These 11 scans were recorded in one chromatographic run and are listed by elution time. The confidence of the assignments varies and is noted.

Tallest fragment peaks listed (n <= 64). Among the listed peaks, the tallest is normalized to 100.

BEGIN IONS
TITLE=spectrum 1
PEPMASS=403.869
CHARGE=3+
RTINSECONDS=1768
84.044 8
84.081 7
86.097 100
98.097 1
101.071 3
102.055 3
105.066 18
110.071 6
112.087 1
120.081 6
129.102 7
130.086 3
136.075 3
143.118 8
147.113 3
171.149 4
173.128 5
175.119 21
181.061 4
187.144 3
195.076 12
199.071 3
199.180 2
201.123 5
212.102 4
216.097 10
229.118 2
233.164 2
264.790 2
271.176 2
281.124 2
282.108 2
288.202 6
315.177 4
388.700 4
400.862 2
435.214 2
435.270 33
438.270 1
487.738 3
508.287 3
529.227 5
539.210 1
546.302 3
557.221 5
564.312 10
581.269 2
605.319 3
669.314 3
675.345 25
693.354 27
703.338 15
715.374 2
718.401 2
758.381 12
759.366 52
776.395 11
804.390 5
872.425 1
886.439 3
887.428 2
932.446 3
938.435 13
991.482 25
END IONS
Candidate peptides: unidentified

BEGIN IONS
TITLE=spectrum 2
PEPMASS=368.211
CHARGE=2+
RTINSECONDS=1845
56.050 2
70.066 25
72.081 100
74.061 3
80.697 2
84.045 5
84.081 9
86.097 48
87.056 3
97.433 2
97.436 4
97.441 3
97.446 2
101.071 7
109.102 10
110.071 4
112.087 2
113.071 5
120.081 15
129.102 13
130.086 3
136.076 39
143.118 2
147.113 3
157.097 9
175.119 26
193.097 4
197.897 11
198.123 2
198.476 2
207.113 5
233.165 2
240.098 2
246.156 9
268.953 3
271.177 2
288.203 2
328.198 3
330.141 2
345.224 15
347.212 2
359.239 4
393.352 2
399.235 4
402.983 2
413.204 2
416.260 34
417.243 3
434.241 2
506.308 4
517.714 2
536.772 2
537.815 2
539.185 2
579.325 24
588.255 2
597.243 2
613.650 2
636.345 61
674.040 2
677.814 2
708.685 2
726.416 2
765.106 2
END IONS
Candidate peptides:
1. VGYAGLR (very strong)
Chemical formula: C33H54N10O9; Monoisotopic mass: 734.4075 Da; Species: Schistosoma mansoni
Identified fragments: 72.08 imm. V | 636.35 y6 | 86.10 imm. L/I | 136.08 imm. Y | 416.26 y4 | 175.12 y1 | 579.33 y5 | 345.22 y3 | 129.10 a2 | 157.10 b2 | 399.24 y4-NH3 | 328.20 y3-NH3 | 271.18 y2-NH3 | 288.20 y2 | 112.09 imm. R-NH3

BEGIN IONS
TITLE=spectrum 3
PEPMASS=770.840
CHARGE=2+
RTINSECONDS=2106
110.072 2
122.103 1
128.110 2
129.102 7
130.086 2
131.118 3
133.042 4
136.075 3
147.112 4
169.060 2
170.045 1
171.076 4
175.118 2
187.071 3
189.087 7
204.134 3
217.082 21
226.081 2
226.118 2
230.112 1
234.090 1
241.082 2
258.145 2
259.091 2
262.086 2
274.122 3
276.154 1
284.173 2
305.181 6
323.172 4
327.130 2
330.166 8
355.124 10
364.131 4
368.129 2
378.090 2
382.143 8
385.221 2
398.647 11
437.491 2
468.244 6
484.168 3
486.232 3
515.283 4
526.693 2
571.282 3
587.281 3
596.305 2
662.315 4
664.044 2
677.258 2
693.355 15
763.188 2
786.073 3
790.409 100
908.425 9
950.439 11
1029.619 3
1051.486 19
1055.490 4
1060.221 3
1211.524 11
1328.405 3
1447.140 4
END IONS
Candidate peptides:
1. SEIC(+57.02)TC(+57.02)PPQYTGK (very strong)
Chemical formula: C64H101N17O23S2; Monoisotopic mass: 1539.6698 Da; Species: Schistosoma mansoni
Identified fragments: 790.41 y7 | 217.08 b2 | 1051.49 y9 | 693.36 y6 | 950.44 y8 | 1211.52 y10 | 330.17 b3 | 189.09 a2 | 129.10 y1-H2O | 305.18 y3 | 468.24 y4 | 323.17 PPQ internal | 133.04 imm. C(cam) | 147.11 y1 | 587.28 PPQYT internal | 204.13 y2 | 486.23 PPQY internal | 136.08 imm. Y | 274.12 IC(+57.02) internal | 596.31 y5 | 262.09 C(+57.02)T internal | 226.12 PQ internal | 130.09 y1-NH3 | 234.09 C(+57.02)T-CO internal

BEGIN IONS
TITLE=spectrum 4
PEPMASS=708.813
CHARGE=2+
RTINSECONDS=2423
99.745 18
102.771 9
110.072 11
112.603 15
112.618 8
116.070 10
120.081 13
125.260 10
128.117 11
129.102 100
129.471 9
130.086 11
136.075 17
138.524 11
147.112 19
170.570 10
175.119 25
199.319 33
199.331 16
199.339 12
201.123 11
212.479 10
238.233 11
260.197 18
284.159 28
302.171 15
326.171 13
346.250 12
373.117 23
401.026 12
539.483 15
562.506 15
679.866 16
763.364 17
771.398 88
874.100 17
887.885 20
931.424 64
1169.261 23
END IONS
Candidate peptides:
1. C(+57.02)PDIC(+57.02)PEQIER (moderate)
Identified fragments: 771.40 y6 | 931.42 y7 | 175.12 y1 | 373.12 b3 | 326.17 PDI internal

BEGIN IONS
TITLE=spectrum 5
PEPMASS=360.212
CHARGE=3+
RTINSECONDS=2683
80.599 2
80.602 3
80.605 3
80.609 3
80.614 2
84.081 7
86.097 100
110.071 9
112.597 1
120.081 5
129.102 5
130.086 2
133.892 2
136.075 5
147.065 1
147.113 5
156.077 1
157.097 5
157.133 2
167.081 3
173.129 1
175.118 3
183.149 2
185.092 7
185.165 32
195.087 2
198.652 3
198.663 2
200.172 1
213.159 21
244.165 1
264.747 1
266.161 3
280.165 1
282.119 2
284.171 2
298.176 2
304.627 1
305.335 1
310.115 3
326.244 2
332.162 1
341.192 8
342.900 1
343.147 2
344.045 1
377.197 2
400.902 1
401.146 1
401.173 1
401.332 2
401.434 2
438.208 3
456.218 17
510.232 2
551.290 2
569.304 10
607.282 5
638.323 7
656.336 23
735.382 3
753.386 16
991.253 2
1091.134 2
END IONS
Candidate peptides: no confident match

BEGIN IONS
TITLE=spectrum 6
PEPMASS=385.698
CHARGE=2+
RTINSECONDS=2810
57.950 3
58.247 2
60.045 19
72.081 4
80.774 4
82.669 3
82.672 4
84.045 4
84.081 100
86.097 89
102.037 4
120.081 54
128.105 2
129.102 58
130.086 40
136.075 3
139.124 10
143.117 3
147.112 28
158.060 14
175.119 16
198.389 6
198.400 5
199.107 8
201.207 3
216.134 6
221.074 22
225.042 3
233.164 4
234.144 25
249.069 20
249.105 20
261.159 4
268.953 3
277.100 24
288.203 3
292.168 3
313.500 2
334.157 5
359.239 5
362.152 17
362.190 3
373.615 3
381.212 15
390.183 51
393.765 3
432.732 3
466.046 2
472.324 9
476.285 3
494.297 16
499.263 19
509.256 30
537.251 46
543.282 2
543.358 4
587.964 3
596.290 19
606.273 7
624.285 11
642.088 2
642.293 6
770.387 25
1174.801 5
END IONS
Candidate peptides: no reliable match

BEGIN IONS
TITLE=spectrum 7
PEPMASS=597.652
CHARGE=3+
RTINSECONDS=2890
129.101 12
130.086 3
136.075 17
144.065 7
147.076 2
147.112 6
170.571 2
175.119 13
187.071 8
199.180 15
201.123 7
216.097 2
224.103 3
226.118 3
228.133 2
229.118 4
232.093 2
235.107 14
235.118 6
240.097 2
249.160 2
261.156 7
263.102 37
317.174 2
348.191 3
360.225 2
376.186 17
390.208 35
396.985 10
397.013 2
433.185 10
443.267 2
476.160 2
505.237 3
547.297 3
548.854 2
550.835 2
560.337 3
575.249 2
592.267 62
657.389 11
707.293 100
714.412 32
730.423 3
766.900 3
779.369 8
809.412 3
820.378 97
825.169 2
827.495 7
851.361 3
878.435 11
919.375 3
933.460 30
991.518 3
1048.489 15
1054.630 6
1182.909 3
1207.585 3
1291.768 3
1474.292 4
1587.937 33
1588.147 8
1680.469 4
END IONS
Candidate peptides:
1. (+42.01)-TSGSQPHNLIGPSLVNK (strong)
Chemical formula: C77H127N23O26; Monoisotopic mass: 1789.9323 Da; Species: Schistosoma mansoni
Identified fragments: 714.41 y7 | 129.10 y1-H2O | 657.39 y6 | 261.16 y2 | 827.50 y8 | 144.07 b1 | 147.11 y1 | 1054.63 y10 | 560.34 y5 | 851.36 b8 | 130.09 y1-NH3 | 360.23 y3
Further peaks fit a co-eluting peptide: FDIIDSDGTGR, charge 2, m/z 598.28; its peaks: 175.12 y1 | 263.10 b2 | 376.19 b3 | 390.21 y4 | 505.24 y5 | 592.27 y6 | 707.29 y7 | 820.38 y8 | 933.46 y9 | 1048.49 y10

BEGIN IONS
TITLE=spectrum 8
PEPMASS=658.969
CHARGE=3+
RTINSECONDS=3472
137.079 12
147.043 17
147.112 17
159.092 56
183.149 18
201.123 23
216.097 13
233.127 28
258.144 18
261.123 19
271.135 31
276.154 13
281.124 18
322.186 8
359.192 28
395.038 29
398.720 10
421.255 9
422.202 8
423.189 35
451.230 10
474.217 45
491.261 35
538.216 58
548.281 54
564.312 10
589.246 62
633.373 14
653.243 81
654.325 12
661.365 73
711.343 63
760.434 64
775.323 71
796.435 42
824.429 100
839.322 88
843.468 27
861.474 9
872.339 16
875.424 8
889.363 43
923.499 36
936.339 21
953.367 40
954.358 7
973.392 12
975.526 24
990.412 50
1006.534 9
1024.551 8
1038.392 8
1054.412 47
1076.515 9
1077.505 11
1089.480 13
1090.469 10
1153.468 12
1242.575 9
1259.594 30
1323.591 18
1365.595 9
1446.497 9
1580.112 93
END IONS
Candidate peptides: no reliable match

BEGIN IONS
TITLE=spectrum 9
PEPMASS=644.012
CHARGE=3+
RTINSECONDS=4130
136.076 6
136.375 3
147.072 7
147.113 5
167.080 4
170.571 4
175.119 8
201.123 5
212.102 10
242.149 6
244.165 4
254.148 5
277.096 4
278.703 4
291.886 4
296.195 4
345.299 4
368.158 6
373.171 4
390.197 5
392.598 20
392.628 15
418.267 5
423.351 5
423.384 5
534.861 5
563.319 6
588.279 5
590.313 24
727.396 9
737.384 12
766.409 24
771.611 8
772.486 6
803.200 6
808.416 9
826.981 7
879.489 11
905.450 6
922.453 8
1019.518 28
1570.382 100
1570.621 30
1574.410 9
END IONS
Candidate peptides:
1. VGLSELQLAPNAFSINEK (strong)
Chemical formula: C86H140N22O28; Monoisotopic mass: 1929.0207 Da; Species: Schistosoma mansoni
Identified fragments: 1019.52 y9 | 590.31 y5 | 737.38 y6 | 808.42 y7 | 727.40 b7 | 922.45 y8 | 390.20 y3 | 147.11 y1 | 373.17 y3-NH3

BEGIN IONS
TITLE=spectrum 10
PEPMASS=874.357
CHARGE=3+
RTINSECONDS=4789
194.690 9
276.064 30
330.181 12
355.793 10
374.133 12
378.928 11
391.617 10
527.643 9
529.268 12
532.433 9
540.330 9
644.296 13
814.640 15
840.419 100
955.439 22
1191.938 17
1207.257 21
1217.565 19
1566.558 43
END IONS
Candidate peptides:
1. (-17.03)-QFVC(+57.02)DFC(+57.02)DDFSYVDPVDGSHTK (weak)
Identified fragments: 840.42 y8 | 276.06 C(+57.02)D internal | 955.44 y9 | 1217.57 y11 | 644.30 y6 | 330.18 a3 | 529.27 y5

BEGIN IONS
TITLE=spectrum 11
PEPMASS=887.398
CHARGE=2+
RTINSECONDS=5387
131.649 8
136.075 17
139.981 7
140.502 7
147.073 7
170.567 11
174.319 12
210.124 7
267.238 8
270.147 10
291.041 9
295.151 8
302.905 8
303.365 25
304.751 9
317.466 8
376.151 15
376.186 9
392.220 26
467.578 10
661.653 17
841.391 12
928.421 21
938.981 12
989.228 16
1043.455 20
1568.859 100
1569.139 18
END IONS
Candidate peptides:
1. (-17.03)-QMLFDLDSGYNAFNR (weak)
Identified fragments: 928.42 y8 | 1043.46 y9 | 136.08 imm. Y | 841.39 y7

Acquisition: organism=Schistosoma mansoni. Conditions of this sample: material: esophageal fragment of adult worm; time: adult, 45 days after mouse infection. For digestion, trypsin was used. The data come from Q Exactive HF.